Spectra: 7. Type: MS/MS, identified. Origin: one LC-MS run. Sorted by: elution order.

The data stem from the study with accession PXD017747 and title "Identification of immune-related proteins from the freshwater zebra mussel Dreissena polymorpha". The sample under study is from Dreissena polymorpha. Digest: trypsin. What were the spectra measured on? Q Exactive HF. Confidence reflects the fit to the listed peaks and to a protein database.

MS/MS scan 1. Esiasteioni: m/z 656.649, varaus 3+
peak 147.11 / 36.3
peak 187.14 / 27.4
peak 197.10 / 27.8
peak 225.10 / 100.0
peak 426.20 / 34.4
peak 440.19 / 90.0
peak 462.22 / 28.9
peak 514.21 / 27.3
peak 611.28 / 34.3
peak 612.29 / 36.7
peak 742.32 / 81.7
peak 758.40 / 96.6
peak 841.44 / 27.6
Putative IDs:
1. HSSVEAMHAIM(ox)PAKDAEK - high, 90%
Cleavages seen: 7 of 17
From protein: Vitellogenin domain-containing protein (DPMN_192633, A0A9D4BFA6)
Protein positions: 372-389
Fragment matches:
| m/z | ion |
|---|---|
| 147.11 | y1+ |
| 462.22 | y4+ |
| 758.40 | y7+ |
| 225.10 | b2+ |
| 611.28 | b6+ |
| 742.32 | b7+ |
| 440.19 | b8++ |
| 841.44 | y8-CH4SO+ |
| 197.10 | a2+ |

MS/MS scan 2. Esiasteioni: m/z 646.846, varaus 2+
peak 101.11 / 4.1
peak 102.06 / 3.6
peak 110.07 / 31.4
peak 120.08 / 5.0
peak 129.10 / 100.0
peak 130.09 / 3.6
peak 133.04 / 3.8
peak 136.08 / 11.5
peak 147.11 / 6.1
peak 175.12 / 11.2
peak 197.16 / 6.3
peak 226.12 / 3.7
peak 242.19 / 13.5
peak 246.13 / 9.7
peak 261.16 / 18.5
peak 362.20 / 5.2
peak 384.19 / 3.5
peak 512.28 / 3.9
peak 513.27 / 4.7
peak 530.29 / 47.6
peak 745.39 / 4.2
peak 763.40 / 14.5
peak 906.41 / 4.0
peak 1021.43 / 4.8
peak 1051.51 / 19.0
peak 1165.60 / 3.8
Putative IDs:
1. KLTGTFDPATNK - high, 90%
Cleavages seen: 5 of 11
From protein: VWFD domain-containing protein (DPMN_085264, A0A9D3YFR2)
Protein positions: 2495-2506
Fragment matches:
| m/z | ion |
|---|---|
| 147.11 | y1+ |
| 261.16 | y2+ |
| 362.20 | y3+ |
| 530.29 | y5+ |
| 1051.51 | y10+ |
| 242.19 | b2+ |
| 763.40 | b7+ |
| 129.10 | y1-H2O+ |
| 130.09 | y1-NH3+ |
| 512.28 | y5-H2O+ |
| 513.27 | y5-NH3+ |
| 745.39 | b7-H2O+ |
| 101.11 | a1+ |
| 384.19 | internal PATN |
| 120.08 | imm. F |

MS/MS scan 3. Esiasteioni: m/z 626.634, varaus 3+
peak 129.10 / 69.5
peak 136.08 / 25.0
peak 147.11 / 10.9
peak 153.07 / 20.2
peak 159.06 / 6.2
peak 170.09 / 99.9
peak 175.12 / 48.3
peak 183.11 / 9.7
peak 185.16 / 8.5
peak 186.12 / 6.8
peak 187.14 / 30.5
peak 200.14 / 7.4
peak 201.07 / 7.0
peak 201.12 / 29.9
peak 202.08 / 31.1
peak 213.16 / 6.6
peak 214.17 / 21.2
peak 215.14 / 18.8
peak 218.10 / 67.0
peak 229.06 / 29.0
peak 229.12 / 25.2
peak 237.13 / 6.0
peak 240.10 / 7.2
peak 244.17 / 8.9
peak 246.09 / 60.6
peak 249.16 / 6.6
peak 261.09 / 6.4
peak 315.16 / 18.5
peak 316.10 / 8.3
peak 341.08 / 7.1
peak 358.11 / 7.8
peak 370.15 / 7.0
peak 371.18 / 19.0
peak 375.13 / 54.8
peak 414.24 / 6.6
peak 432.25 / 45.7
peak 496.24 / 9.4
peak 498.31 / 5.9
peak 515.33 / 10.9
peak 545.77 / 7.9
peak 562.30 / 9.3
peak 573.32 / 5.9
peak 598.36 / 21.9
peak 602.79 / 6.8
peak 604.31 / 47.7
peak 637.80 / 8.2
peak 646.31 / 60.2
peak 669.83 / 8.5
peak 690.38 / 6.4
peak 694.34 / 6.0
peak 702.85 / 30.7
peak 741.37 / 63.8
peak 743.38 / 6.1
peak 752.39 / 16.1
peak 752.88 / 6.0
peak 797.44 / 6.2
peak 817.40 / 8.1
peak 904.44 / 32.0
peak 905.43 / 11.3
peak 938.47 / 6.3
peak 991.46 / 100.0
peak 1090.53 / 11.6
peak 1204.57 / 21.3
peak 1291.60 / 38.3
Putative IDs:
1. NMEVISNVSYHGDKER - very high, 99%
Cleavages seen: 12 of 15
Fragment matches:
| m/z | ion |
|---|---|
| 175.12 | y1+ |
| 432.25 | y3+ |
| 604.31 | y5+ |
| 741.37 | y6+ |
| 371.18 | y6++ |
| 904.44 | y7+ |
| 991.46 | y8+ |
| 496.24 | y8++ |
| 1090.53 | y9+ |
| 545.77 | y9++ |
| 1204.57 | y10+ |
| 602.79 | y10++ |
| 1291.60 | y11+ |
| 646.31 | y11++ |
| 702.85 | y12++ |
| 752.39 | y13++ |
| 246.09 | b2+ |
| 375.13 | b3+ |
| 637.80 | b11++ |
| 414.24 | y3-H2O+ |
| 694.34 | y12-NH3++ |
| 743.38 | y13-H2O++ |
| 229.06 | b2-NH3+ |
| 358.11 | b3-NH3+ |
| 218.10 | a2+ |
| 183.11 | internal IS-H2O |
| 185.16 | internal VI-CO |
| 201.12 | internal IS |
| 202.08 | internal SN |
| 213.16 | internal VI |
| 229.12 | internal EV |
| 261.09 | internal ME |
| 315.16 | internal ISN |
| 136.08 | imm. Y |

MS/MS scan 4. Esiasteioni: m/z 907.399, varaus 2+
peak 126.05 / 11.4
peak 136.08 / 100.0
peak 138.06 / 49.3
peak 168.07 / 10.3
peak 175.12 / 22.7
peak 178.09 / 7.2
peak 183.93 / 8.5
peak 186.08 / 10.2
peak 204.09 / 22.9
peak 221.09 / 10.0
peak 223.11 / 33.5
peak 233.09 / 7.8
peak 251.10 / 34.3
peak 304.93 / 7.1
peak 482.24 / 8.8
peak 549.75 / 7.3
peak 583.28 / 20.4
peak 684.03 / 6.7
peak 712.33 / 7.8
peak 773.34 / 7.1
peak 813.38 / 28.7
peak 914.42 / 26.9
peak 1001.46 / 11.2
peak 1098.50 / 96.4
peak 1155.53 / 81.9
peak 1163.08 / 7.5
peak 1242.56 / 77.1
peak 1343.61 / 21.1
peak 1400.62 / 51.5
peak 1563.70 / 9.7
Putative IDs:
1. YSYGTSGPSTTETSGYR - very high, 99%
Cleavages seen: 13 of 16
From protein: Alpha-macroglobulin receptor-binding domain-containing protein (DPMN_178359, A0A9D4EEW2)
Protein positions: 54-70
Fragment matches:
| m/z | ion |
|---|---|
| 175.12 | y1+ |
| 482.24 | y4+ |
| 583.28 | y5+ |
| 712.33 | y6+ |
| 813.38 | y7+ |
| 914.42 | y8+ |
| 1001.46 | y9+ |
| 1098.50 | y10+ |
| 549.75 | y10++ |
| 1155.53 | y11+ |
| 1242.56 | y12+ |
| 1343.61 | y13+ |
| 1400.62 | y14+ |
| 1563.70 | y15+ |
| 251.10 | b2+ |
| 773.34 | y15-H2O++ |
| 233.09 | b2-H2O+ |
| 223.11 | a2+ |
| 221.09 | internal YG |
| 136.08 | imm. Y |

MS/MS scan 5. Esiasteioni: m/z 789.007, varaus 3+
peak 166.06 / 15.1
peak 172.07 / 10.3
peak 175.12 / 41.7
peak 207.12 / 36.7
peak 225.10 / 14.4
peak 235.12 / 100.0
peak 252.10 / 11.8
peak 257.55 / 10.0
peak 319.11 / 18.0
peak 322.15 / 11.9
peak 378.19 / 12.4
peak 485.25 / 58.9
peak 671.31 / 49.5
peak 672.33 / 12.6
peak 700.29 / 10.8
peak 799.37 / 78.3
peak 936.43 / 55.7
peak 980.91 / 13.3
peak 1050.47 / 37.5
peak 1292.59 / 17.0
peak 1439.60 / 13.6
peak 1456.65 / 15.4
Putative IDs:
1. GNPHSC(cam)AWYNQNHQADFYR - high, 90%
Cleavages seen: 8 of 18
From protein: Uncharacterized protein (DPMN_145280, A0A9D4F8B1)
Protein positions: 87-105
Fragment matches:
| m/z | ion |
|---|---|
| 175.12 | y1+ |
| 485.25 | y3+ |
| 671.31 | y5+ |
| 799.37 | y6+ |
| 936.43 | y7+ |
| 1050.47 | y8+ |
| 1292.59 | y10+ |
| 172.07 | b2+ |
| 252.10 | b3-NH3+ |
| 207.12 | internal PH-CO |
| 225.10 | internal HS |
| 235.12 | internal PH |
| 319.11 | internal SC(cam)A |
| 322.15 | internal PHS |

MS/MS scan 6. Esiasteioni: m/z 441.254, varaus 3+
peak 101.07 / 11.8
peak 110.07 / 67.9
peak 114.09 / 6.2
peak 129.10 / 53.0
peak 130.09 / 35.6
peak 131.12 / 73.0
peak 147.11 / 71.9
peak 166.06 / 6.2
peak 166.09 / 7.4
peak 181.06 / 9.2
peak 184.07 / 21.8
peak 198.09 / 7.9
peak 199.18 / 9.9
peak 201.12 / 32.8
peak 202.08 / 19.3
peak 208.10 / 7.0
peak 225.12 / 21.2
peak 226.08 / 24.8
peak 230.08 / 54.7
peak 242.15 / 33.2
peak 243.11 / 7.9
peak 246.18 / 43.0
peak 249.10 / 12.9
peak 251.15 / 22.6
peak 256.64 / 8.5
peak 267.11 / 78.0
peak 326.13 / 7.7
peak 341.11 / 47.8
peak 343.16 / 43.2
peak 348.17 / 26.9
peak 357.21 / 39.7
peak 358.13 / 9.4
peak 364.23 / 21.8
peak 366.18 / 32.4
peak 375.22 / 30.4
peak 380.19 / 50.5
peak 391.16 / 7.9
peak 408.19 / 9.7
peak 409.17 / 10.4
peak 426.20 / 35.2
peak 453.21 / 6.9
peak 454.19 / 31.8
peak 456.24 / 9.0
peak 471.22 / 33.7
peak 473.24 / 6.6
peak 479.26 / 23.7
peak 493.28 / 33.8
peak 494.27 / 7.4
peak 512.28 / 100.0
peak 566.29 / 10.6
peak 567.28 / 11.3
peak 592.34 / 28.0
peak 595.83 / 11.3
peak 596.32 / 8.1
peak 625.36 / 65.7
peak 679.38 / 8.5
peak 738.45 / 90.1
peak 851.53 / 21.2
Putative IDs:
1. IQNDILIHEVK - very high, 99%
Cleavages seen: 8 of 10
From protein: Galectin (DPMN_087444, A0A9D4KST6)
Protein positions: 134-144
Fragment matches:
| m/z | ion |
|---|---|
| 147.11 | y1+ |
| 246.18 | y2+ |
| 375.22 | y3+ |
| 512.28 | y4+ |
| 256.64 | y4++ |
| 625.36 | y5+ |
| 738.45 | y6+ |
| 851.53 | y7+ |
| 242.15 | b2+ |
| 471.22 | b4+ |
| 129.10 | y1-H2O+ |
| 130.09 | y1-NH3+ |
| 357.21 | y3-H2O+ |
| 494.27 | y4-H2O+ |
| 595.83 | y10-H2O++ |
| 596.32 | y10-NH3++ |
| 225.12 | b2-NH3+ |
| 453.21 | b4-H2O+ |
| 454.19 | b4-NH3+ |
| 566.29 | b5-H2O+ |
| 567.28 | b5-NH3+ |
| 679.38 | b6-H2O+ |
| 202.08 | internal ND-CO |
| 230.08 | internal ND |
| 243.11 | internal QN |
| 249.10 | internal HE-H2O |
| 251.15 | internal IH |
| 267.11 | internal HE |
| 343.16 | internal NDI |
| 348.17 | internal HEV-H2O |
| 364.23 | internal LIH |
| 366.18 | internal HEV |
| 380.19 | internal IHE |
| 456.24 | internal NDIL |
| 479.26 | internal IHEV |
| 493.28 | internal LIHE |
| 101.07 | imm. Q |
| 110.07 | imm. H |

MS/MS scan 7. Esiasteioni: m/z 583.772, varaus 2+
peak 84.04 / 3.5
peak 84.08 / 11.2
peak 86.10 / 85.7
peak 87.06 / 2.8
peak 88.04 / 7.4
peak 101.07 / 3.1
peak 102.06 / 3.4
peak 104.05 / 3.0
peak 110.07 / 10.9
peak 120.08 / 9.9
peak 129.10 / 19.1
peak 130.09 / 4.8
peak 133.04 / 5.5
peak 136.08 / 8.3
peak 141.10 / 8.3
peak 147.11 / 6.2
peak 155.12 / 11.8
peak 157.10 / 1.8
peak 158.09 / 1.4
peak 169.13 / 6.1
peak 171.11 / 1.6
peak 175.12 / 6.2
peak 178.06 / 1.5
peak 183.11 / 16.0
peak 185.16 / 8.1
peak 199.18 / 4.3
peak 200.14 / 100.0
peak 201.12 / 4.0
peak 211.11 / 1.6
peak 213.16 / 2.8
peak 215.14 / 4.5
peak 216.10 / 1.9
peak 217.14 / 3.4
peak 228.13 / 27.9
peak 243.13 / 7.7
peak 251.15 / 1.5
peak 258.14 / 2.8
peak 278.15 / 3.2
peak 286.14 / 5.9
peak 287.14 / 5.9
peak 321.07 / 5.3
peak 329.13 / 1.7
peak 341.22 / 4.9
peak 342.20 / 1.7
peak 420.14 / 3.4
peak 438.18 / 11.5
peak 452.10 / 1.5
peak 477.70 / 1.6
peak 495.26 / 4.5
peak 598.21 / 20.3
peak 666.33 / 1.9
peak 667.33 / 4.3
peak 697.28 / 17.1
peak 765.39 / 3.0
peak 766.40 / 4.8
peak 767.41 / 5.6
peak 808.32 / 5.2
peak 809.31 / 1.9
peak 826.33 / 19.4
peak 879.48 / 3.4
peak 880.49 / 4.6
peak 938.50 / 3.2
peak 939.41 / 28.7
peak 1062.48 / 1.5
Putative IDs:
1. NIIEVC(cam)C(cam)MK - very high, 99%
Cleavages seen: 7 of 8
From protein: EGF-like domain-containing protein (DPMN_004896, A0A9D4MSG1)
Protein positions: 63-71
Fragment matches:
| m/z | ion |
|---|---|
| 147.11 | y1+ |
| 278.15 | y2+ |
| 438.18 | y3+ |
| 598.21 | y4+ |
| 697.28 | y5+ |
| 826.33 | y6+ |
| 939.41 | y7+ |
| 228.13 | b2+ |
| 341.22 | b3+ |
| 129.10 | y1-H2O+ |
| 130.09 | y1-NH3+ |
| 808.32 | y6-H2O+ |
| 809.31 | y6-NH3+ |
| 211.11 | b2-NH3+ |
| 87.06 | a1+ |
| 200.14 | a2+ |
| 215.14 | internal IE-CO |
| 243.13 | internal IE |
| 321.07 | internal C(cam)C(cam) |
| 342.20 | internal IEV |
| 420.14 | internal VC(cam)C(cam) |
| 84.04 | imm. E-H2O |
| 84.08 | imm. K-NH3 |
| 86.10 | imm. L/I |
| 102.06 | imm. E |
| 104.05 | imm. M |
| 133.04 | imm. C(cam) |